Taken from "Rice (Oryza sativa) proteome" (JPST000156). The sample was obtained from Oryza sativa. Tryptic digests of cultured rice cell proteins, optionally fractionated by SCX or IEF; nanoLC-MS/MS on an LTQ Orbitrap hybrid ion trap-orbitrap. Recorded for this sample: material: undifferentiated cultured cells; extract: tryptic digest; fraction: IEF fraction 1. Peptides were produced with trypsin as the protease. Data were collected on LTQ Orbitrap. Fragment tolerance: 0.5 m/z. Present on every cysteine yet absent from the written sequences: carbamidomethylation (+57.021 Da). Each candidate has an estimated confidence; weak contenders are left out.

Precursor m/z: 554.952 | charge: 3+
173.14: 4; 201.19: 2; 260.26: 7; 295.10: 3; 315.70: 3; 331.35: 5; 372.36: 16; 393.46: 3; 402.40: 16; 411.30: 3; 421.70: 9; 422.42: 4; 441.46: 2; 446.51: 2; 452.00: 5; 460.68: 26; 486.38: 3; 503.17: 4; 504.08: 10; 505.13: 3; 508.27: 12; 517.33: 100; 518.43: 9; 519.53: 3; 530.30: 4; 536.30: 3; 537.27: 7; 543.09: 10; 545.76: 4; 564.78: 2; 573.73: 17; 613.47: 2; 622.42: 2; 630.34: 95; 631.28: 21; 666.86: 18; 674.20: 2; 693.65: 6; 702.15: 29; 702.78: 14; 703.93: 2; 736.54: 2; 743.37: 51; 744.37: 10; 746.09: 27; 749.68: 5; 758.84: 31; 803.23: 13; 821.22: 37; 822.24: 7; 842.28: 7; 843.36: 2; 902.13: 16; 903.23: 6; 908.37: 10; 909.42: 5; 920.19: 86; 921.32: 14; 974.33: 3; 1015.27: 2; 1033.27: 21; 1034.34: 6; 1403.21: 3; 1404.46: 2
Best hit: ATDSESTEVILDAALK (0.99)
Calculated monoisotopic mass: 1661.8360 Da; Cleavages seen: 10 of 15; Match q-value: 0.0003; From protein: Pyruvate kinase (Os04g0677500, Q0J908); Location: 464-479; Precursor neutral mass: 1661.834 Da; Residues the ladder does not order: A1-T2, D3-E5, S6-T7, D12-A13
Ion assignments: 260.26 = y2; 331.35 = y3; 630.34 = y6; 315.70 = y6 2+; 743.37 = y7; 372.36 = y7 2+; 842.28 = y8; 421.70 = y8 2+; 486.38 = y9 2+; 746.09 = y14 2+; 173.14 = b2; 504.08 = b5; 821.22 = b8; 411.30 = b8 2+; 920.19 = b9; 460.68 = b9 2+; 1033.27 = b10; 573.73 = b11 2+; 666.86 = b13 2+; 702.15 = b14 2+; 758.84 = b15 2+; 674.20 = b7-H2O; 803.23 = b8-H2O; 1015.27 = b10-H2O; 508.27 = b10-H2O 2+; 564.78 = b11-H2O 2+; 622.42 = b12-H2O 2+; 402.40 = y4 or b8-H2O 2+; 517.33 = y5 or b10 2+; 505.13 = b5 isotope; 744.37 = y7 isotope; 822.24 = b8 isotope; 843.36 = y8 isotope; 921.32 = b9 isotope; 1034.34 = b10 isotope